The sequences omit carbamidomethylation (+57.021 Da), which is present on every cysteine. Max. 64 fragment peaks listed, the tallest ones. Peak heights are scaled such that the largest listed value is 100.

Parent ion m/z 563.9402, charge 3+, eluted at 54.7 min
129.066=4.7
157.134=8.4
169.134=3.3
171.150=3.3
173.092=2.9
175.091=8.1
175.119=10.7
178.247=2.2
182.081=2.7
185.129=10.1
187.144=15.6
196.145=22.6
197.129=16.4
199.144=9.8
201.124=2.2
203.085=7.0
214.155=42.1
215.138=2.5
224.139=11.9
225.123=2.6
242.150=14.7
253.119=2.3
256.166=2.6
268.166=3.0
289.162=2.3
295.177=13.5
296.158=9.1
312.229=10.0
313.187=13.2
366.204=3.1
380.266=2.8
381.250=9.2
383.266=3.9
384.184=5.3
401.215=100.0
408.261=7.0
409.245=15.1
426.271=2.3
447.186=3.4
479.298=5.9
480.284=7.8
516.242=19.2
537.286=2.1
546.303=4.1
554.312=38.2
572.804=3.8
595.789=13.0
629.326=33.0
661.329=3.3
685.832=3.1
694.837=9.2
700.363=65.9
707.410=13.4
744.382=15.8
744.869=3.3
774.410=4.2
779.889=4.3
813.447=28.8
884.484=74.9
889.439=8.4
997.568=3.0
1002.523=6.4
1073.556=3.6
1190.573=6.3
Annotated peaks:
175.12  y(1)
289.16  y(2)
546.30  y(4)
661.33  y(5)
774.41  y(6)
889.44  y(7)
1002.52  y(8)
1073.56  y(9)
537.29  y(9)(2+)
572.80  y(10)(2+)
694.84  y(12)(2+)
744.38  y(13)(2+)
779.89  y(14)(2+)
203.09  b(2)
685.83  y(12)-18(2+)
175.09  a(2)
Proposed peptide: MAVEDAALDLDKENR, fairly confident
PTMs: none; Elemental formula: C69H116N20O27S; Intensity explained: 12%; Backbone bonds with an ion: 12 of 14; Protein's organism: Moorella thermoacetica; Observed mass: 1688.799 Da; Residues the ladder does not order: E4-D5, K12-E13
Probable second peptide in the scan: QIALAIDPER (2+, m/z 563.32): b(2) 242.15, b(3) 313.19, y(3) 401.22, b(4) 426.27, y(4) 516.24, y(5) 629.33, y(6) 700.36, y(7) 813.45, y(8) 884.48, y(9) 997.57

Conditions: The specimen is from Moorella thermoacetica ATCC 39073. Sample details: strain: ATCC 39073. The digest was prepared with trypsin. Spectra were recorded on Orbitrap Fusion Lumos using HCD fragmentation.